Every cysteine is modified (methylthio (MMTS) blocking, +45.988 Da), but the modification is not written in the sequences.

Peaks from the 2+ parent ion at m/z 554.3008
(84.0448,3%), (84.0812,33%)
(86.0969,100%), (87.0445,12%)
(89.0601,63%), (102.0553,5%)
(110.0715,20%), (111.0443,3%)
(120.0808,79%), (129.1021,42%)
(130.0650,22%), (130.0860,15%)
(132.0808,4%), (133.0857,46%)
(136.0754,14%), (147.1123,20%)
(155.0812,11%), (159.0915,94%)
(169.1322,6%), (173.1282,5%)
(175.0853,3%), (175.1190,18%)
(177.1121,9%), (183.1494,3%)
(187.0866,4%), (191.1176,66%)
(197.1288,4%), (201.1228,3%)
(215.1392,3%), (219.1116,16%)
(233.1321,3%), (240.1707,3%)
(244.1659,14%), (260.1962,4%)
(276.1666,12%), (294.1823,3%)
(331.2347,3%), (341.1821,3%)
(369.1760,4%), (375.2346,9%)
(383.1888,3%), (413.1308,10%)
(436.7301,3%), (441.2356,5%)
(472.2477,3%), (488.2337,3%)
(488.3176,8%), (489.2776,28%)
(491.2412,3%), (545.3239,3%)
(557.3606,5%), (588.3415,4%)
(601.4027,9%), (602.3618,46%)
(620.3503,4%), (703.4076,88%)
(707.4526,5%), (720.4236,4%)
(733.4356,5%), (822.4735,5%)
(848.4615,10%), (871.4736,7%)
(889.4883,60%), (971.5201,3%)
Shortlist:
* AFWTLNVTR (prob. 99%)
Formula: C52H78N14O13
Theoretical neutral mass: 1106.5873 Da
Share of listed intensity explained: 58%
Backbone bonds with an ion: 7 of 8
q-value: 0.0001
Source protein: DNA replication licensing factor MCM6 (MCM6, P53091)
Location: 342-350
Species: Saccharomyces cerevisiae
Annotated peaks: 86.10 [immonium L/I] | 120.08 [immonium F] | 159.09 [immonium W] | 173.13 [int. VT-CO] | 175.12 [y1] | 191.12 [a2] | 197.13 [int. TL-H2O] | 201.12 [int. VT] | 215.14 [int. TL] | 219.11 [b2] | 276.17 [y2] | 375.23 [y3] | 436.73 [y7-NH3++] | 472.25 [y4-NH3] | 488.23 [b4-H2O] | 489.28 [y4] | 602.36 [y5] | 703.41 [y6] | 871.47 [y7-H2O] | 889.49 [y7]

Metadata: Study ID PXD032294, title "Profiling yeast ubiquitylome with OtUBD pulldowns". organism=Saccharomyces cerevisiae. Recorded for this sample: material: whole cell lysate, affinity pulldown eluate; medium: YPD; time: mid-exponential phase. The protein sample was treated with trypsin for digestion. Tandem mass spectra were obtained on Q Exactive.